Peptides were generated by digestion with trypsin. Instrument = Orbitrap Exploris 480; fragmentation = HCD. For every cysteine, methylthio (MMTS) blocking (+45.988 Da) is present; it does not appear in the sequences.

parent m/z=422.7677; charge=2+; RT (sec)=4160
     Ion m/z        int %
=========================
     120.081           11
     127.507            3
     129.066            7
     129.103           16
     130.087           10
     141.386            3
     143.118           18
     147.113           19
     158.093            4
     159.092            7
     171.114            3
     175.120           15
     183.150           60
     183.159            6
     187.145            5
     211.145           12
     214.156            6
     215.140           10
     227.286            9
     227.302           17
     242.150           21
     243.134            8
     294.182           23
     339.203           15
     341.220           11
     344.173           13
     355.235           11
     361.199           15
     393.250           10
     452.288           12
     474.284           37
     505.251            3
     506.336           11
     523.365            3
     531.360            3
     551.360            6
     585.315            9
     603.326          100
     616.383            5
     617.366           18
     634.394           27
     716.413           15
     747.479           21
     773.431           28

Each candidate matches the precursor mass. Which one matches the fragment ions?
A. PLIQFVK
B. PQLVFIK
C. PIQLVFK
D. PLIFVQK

Option C, PIQLVFK. The b and y ions that match come to 6 for A, 4 for B, 10 for C and 4 for D.

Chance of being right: 99%
What each peak is:
120.081  imm F
129.103  y1-18
130.087  y1-17
147.113  y1
183.150  a2
211.145  b2
294.182  y2
339.203  b3
341.220  int(QLV)
355.235  int(IQL)
393.250  y3
452.288  b4
506.336  y4
523.365  a5
551.360  b5
617.366  y5-17
634.394  y5
747.479  y6